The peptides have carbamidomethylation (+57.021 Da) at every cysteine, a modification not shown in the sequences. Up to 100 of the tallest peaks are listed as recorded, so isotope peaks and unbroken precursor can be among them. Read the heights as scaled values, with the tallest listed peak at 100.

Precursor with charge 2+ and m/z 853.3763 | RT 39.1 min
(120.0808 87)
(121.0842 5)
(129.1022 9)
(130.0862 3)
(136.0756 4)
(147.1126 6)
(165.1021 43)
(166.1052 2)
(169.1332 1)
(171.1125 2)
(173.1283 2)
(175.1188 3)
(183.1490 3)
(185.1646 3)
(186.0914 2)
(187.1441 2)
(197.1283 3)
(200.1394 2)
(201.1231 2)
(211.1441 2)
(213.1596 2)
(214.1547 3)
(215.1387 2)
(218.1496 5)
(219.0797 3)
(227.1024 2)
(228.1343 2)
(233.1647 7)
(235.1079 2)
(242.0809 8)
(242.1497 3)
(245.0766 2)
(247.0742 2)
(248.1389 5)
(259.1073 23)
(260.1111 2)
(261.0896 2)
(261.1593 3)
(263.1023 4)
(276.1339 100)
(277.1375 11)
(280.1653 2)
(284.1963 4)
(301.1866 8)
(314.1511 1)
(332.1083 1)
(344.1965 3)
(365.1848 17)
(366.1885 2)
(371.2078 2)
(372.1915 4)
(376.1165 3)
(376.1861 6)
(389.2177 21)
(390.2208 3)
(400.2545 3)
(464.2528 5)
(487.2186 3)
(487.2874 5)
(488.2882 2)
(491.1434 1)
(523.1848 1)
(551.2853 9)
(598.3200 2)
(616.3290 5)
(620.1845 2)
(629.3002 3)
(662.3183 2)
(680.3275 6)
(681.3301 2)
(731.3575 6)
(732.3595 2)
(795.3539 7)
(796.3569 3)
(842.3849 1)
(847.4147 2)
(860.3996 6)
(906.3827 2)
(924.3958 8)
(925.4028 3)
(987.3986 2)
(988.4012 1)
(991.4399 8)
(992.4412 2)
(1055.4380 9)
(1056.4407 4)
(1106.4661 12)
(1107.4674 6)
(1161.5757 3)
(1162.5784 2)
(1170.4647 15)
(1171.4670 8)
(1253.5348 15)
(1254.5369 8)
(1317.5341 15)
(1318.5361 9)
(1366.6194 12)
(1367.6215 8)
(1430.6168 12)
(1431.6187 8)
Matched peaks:
b2	276.1339
imm. F	120.0808
b2-NH3	259.1073
b3	389.2177
y3	365.1848
y11-CH4SO	1253.5348
y10	1170.4647
y11	1317.5341
y12-CH4SO	1366.6194
y10-CH4SO	1106.4661
y12	1430.6168
b2 M+1	277.1375
y11 M+1	1318.5361
y9	1055.4380
y5	551.2853
y1-H2O	129.1022
y12-CH4SO M+1	1367.6215
y8	924.3958
y11-CH4SO M+1	1254.5369
y12 M+1	1431.6187
y9-CH4SO	991.4399
y3-CH4SO	301.1866
y10 M+1	1171.4670
y7	795.3539
int(LF-CO)	233.1647
y7-CH4SO	731.3575
y10-CH4SO M+1	1107.4674
y1	147.1126
y6	680.3275
y8-CH4SO	860.3996
int(LFD)	376.1861
y5-CH4SO	487.2874
y2	218.1496
a2	248.1389
y6-CH4SO	616.3290
y4	464.2528
imm. F M+1	121.0842
int(FD)	263.1023
b3-NH3	372.1915
y9 M+1	1056.4407
int(QL-CO)	214.1547
int(LF)	261.1593
int(QL)	242.1497
y1-NH3	130.0862
y4-CH4SO	400.2545
int(M(+15.99)A)	219.0797
b3 M+1	390.2208
y8 M+1	925.4028
int(DME)	376.1165
y7 M+1	796.3569
y9-CH4SO M+1	992.4412
int(ED)	245.0766
b2-NH3 M+1	260.1111
y2-NH3	201.1231
y2-H2O	200.1394
y3 M+1	366.1885
y8-H2O	906.3827
y7-CH4SO M+1	732.3595
y6 M+1	681.3301
int(ME)	261.0896
y6-H2O	662.3183
y5-CH4SO M+1	488.2882
int(DM)	247.0742
int(FD-CO)	235.1079
b3-H2O	371.2078
int(DMED)	491.1434
int(DES)	332.1083
int(FDME)	523.1848
Putative peptide: FQLFDMEDESVM(+15.99)AK (confidence 99%)
PTMs: oxidation on M12
Elemental formula: C74H112N16O26S2
Monoisotopic mass: 1704.7375 Da
Error: +0.3 ppm
Share of listed intensity explained: 83%
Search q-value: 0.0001
From protein: Acetate kinase (ackA, B5Y7W0)
Protein's organism: Coprothermobacter proteolyticus
Measured neutral mass: 1704.738 Da
Order taken from the database: F1-Q2

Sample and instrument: Recorded for this sample: organism: SEM1b microbial consortium (Ruminiclostridium thermocellum, Coprothermobacter proteolyticus, Methanothermobacter thermautotrophicus and others); material: cells from culture; medium: spruce cellulose medium; time: 13 h. The proteins had been digested by trypsin. Run on Q Exactive, fragmented with HCD.